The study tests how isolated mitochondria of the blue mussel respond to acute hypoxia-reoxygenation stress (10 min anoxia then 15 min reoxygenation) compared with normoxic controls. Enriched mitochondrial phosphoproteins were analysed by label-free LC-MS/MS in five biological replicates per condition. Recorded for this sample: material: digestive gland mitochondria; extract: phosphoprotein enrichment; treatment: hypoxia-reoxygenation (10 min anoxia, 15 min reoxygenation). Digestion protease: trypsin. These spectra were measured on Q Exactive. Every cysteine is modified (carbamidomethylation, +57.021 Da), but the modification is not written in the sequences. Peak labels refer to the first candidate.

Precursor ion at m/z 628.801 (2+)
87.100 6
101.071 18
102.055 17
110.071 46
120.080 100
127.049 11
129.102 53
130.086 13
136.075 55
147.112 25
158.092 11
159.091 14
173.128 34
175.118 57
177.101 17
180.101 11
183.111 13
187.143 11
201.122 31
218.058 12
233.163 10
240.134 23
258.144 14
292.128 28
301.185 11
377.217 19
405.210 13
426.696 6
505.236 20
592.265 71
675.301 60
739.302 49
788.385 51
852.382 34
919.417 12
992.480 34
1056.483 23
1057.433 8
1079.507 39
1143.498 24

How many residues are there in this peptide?
Number of residues: 11.

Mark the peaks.
y1 at 175.12, y4 at 505.24, y5 at 592.27, y6 at 739.30, y7 at 852.38, y7^2 at 426.70, y9 at 1056.48, y10 at 1143.50, b2 at 201.12, b3 at 258.14, b4 at 405.21, y1-NH3 at 158.09, y6-CH4SO at 675.30, y7-CH4SO at 788.39, y9-CH4SO at 992.48, y10-CH4SO at 1079.51, b2-H2O at 183.11, b3-H2O at 240.13, a2 at 173.13, a4 at 377.22, SGF internal at 292.13, Imm-F at 120.08

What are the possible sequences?
ISGFLM(ox)STNDR 99%

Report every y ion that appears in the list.
y1, y4, y5, y6, y7, y9 and y10.

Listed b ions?
b2, b3 and b4.

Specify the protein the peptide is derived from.
PrlC (MEDL_1095, A0A8S3PS05), residues 207 to 217; the same sequence is also encoded elsewhere (other genes: 1).